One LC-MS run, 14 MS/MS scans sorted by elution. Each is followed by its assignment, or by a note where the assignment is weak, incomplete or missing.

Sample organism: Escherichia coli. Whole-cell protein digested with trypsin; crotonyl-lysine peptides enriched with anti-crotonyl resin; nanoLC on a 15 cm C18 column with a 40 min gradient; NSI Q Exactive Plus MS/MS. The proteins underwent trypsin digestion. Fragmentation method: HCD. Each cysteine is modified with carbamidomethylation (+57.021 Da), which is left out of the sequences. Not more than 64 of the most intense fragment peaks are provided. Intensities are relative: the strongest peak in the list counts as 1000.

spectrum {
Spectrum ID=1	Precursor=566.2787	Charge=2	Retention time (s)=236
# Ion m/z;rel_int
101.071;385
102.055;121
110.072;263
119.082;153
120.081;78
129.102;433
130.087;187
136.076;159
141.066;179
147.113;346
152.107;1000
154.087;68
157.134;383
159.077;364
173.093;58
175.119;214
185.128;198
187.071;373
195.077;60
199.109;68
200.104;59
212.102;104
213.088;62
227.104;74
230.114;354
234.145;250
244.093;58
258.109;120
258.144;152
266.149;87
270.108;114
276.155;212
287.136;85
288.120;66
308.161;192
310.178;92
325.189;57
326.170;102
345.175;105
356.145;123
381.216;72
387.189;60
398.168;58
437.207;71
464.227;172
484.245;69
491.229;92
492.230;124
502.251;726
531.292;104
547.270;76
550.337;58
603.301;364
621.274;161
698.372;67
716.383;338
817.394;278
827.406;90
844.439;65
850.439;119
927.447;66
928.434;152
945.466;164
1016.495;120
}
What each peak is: 502.251 [y4]; 129.102 [y1-18]; 101.071 [Imm-Q]; 187.071 [b2]; 159.077 [a2]; 603.301 [y5]; 147.113 [y1]; 716.383 [y6]; 276.155 [y2]; 130.087 [y1-17]; 258.144 [y2-18]; 356.145 [internal-PEE]; 102.055 [Imm-E]; 270.108 [b3-18]; 484.245 [y4-18]; 698.372 [y6-18]; 288.120 [b3]; 844.439 [y7]; 387.189 [y3-18]; 398.168 [b4-18]
Match: GETQLTPEEK
ID confidence: 0.99
Calculated monoisotopic mass: 1130.5455 Da
Matched intensity: 41%

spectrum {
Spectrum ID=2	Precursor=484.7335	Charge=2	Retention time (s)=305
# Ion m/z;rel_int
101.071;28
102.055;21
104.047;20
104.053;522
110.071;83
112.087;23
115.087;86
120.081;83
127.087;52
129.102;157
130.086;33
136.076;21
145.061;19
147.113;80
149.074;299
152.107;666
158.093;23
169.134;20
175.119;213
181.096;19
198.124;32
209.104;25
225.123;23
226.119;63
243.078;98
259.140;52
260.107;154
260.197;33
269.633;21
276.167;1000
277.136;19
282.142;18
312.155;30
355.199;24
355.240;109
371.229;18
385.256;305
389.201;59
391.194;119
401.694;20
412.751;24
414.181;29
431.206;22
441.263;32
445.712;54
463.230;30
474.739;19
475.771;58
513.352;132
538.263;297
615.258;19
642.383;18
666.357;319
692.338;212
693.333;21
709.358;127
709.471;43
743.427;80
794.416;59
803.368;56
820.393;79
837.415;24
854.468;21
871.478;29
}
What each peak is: 276.167 [y2]; 104.053 [Imm-M]; 175.119 [y1]; 692.338 [y7-17]; 260.107 [b2]; 709.358 [y7]; 243.078 [b2-17]; 820.393 [y8-17]; 259.140 [y2-17]; 101.071 [Imm-Q]; 837.415 [y8]; 112.087 [Imm-R-17]; 158.093 [y1-17]; 136.076 [Imm-Y]
Match: MQGAAYATR
ID confidence: 0.45

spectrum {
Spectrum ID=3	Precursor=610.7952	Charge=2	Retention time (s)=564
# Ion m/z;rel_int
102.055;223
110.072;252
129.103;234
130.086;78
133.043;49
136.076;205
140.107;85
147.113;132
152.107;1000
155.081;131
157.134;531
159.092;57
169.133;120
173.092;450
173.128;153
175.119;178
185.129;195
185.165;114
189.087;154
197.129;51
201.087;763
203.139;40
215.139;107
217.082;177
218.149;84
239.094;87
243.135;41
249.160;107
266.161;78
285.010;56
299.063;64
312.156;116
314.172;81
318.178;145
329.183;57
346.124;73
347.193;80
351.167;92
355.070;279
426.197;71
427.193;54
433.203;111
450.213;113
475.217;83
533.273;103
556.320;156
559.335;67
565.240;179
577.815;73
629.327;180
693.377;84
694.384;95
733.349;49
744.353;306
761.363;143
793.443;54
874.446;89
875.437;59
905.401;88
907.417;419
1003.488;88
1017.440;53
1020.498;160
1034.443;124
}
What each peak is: -
Match: unidentified
Part of the spectrum fits: ALEGDAEWEAK [z=2] - 147.113 [y1]; 185.129 [b2]; 218.149 [y2]; 314.172 [b3]; 347.193 [y3]; 533.273 [y4]; 733.349 [y6]; 905.401 [y8]; 1034.443 [y9]

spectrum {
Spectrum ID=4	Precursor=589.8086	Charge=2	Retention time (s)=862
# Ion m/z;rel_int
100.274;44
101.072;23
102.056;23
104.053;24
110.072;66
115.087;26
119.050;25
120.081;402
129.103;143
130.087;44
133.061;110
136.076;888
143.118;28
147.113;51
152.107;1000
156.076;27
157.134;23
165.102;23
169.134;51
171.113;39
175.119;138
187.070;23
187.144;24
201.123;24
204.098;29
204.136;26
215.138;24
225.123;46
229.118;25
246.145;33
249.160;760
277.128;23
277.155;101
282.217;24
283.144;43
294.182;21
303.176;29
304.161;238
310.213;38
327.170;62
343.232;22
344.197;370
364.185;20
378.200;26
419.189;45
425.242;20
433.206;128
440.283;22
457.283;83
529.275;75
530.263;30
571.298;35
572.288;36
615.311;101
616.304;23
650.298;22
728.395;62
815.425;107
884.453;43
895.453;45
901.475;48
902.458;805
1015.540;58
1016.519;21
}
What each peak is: -
Match: unknown

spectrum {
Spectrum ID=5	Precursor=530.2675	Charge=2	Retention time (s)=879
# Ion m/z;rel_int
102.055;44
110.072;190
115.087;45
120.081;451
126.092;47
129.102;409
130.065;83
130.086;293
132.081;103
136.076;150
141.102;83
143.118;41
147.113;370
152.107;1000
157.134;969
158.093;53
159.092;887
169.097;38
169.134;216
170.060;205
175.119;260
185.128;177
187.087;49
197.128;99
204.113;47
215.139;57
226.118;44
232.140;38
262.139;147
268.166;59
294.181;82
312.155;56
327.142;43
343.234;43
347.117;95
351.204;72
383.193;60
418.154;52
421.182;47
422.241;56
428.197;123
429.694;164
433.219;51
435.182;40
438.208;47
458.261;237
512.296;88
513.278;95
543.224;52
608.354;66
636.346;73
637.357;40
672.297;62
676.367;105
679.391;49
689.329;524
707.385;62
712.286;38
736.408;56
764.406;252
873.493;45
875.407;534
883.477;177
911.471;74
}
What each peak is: 157.134 [a2]; 159.092 [Imm-W]; 875.407 [y6]; 689.329 [y5]; 129.102 [y1-18]; 147.113 [y1]; 130.086 [y1-17]; 458.261 [y3]; 185.128 [b2]; 429.694 [y6-17^2]; 262.139 [y2]; 428.197 [internal-CAK[Crotonyl]]; 347.117 [internal-WC]; 672.297 [y5-17]; 383.193 [internal-AK[Crotonyl]D]; 268.166 [internal-AK[Crotonyl]]; 312.155 [internal-K[Crotonyl]D]; 543.224 [internal-CAK[Crotonyl]D]; 418.154 [internal-WCA]; 438.208 [y6^2]
Match: AIWCAK[Crotonyl]DK
ID confidence: 0.80

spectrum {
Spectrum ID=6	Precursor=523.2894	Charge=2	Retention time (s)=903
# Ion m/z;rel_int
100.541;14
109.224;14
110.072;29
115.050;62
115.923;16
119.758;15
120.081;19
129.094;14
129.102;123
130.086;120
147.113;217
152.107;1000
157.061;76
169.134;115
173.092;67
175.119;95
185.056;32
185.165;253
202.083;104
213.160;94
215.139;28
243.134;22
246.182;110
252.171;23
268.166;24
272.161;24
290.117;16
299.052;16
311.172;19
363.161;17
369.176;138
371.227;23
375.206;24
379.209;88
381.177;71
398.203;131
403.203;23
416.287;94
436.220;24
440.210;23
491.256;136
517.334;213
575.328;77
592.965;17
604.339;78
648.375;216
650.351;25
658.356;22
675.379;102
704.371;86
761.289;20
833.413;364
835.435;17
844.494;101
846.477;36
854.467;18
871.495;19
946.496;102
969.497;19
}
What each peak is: 147.113 [y1]; 648.375 [y6]; 517.334 [y5]; 398.203 [b3]; 129.102 [y1-18]; 130.086 [y1-17]; 246.182 [y2]; 202.083 [b2]; 844.494 [y7]; 416.287 [y4]; 381.177 [b3-17]; 185.056 [b2-17]; 272.161 [internal-TGL]; 371.227 [internal-TGLV]; 403.203 [internal-MTGL]; 290.117 [internal-MTG]
Match: SNK[Crotonyl]MTGLVK
ID confidence: 0.95
Calculated monoisotopic mass: 1044.5638 Da
Matched intensity: 32%

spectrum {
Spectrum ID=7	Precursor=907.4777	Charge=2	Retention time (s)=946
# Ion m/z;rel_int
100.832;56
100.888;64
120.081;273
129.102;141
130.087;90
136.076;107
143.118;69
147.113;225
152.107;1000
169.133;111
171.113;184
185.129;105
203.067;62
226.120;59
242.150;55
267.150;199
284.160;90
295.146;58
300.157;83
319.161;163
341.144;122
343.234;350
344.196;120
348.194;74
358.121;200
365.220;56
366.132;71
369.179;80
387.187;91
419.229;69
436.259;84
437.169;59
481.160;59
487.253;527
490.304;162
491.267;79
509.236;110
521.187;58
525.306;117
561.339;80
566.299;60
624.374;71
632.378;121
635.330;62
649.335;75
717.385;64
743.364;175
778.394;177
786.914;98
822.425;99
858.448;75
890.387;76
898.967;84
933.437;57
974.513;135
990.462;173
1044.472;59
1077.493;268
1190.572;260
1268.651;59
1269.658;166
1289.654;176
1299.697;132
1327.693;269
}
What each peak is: -
Match: unassigned

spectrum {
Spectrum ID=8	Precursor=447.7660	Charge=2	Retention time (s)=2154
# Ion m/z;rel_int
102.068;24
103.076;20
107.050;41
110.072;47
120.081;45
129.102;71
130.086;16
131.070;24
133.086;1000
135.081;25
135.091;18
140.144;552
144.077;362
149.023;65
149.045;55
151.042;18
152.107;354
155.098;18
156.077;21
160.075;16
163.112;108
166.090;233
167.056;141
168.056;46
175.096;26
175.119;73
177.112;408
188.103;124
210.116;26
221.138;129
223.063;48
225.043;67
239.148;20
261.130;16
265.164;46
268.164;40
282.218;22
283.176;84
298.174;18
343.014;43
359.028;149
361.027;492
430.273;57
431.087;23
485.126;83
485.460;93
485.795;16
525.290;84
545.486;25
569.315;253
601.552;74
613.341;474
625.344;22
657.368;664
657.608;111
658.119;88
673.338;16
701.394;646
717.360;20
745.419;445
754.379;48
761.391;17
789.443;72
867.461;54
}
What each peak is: -
Match: no reliable match

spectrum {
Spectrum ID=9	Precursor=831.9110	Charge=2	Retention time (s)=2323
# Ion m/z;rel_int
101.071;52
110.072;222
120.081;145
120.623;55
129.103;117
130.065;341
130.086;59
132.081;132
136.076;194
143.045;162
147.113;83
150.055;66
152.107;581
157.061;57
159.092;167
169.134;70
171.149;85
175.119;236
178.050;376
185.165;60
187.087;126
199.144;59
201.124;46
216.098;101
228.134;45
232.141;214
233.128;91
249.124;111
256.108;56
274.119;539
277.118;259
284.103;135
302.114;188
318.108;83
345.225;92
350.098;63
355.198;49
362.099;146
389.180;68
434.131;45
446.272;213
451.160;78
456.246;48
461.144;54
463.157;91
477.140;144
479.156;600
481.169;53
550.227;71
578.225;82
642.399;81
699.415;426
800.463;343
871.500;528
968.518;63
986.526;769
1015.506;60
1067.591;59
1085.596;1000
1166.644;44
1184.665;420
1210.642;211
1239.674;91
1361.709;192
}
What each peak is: -
Match: none found

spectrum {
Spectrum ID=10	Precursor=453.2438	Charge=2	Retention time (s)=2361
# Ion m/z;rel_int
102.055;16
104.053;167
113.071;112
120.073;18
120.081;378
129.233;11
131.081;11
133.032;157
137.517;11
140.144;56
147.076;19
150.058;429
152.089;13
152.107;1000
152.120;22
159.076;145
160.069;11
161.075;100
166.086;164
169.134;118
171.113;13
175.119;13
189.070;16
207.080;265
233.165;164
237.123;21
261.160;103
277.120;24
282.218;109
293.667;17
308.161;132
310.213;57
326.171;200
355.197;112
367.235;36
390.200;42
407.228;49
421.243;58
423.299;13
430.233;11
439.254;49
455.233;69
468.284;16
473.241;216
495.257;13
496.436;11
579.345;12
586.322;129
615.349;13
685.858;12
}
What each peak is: 150.058 [y1]; 120.081 [Imm-F]; 207.080 [y2]; 473.241 [internal-FEK[Crotonyl]]; 104.053 [Imm-M]; 233.165 [a2]; 586.322 [b4]; 261.160 [b2]; 421.243 [internal-EK[Crotonyl]L-18]; 439.254 [internal-EK[Crotonyl]L]; 390.200 [b3]; 367.235 [internal-K[Crotonyl]LG]; 293.667 [b4^2]; 102.055 [Imm-E]; 189.070 [y2-18]
Match: IFEK[Crotonyl]LGM
ID confidence: 0.70

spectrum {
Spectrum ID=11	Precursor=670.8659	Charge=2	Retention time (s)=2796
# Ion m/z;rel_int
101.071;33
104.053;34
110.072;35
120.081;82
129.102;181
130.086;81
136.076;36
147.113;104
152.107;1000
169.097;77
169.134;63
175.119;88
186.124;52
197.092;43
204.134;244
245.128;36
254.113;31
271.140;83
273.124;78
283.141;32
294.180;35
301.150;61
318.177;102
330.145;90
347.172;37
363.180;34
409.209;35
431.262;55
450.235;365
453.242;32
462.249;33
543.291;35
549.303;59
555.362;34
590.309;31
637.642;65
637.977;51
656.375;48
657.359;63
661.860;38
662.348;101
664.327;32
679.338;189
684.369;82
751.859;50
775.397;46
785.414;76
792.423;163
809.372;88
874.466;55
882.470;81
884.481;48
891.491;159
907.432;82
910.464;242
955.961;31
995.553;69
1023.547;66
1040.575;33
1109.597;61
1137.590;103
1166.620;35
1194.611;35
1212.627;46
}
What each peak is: -
Match: not identified

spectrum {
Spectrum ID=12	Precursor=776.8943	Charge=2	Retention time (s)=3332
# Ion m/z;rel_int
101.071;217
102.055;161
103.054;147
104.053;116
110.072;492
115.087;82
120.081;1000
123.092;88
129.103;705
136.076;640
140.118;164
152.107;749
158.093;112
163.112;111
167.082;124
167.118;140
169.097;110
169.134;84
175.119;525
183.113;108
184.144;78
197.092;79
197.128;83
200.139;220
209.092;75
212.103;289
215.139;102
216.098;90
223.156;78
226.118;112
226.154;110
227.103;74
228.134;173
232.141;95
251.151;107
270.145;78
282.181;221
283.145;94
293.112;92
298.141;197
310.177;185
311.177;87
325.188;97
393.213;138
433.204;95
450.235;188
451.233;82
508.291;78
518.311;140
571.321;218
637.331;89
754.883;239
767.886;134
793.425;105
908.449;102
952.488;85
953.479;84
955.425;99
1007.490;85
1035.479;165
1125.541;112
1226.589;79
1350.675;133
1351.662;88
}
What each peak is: -
Match: no confident match

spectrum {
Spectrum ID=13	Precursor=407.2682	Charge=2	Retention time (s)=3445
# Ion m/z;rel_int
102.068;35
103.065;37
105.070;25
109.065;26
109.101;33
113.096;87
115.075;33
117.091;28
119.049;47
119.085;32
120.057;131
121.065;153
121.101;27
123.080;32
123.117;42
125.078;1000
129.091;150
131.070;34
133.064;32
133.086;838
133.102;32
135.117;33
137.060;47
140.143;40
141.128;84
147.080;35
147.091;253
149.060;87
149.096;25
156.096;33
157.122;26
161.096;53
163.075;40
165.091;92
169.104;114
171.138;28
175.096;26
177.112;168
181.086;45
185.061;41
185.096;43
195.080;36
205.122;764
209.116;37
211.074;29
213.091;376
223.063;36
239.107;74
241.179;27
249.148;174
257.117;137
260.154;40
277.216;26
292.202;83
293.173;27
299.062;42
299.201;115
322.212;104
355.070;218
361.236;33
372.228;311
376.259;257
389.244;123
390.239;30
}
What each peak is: -
Match: none found

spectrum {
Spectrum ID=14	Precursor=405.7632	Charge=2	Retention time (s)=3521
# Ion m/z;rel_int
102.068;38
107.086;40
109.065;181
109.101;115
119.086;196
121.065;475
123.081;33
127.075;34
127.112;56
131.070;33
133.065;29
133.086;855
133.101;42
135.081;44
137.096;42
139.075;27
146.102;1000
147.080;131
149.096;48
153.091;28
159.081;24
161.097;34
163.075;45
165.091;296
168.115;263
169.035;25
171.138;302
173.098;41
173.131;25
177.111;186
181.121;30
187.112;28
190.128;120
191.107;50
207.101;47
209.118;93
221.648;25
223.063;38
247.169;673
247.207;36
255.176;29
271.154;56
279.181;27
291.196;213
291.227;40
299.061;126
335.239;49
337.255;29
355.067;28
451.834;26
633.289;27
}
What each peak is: -
Match: no peptide assigned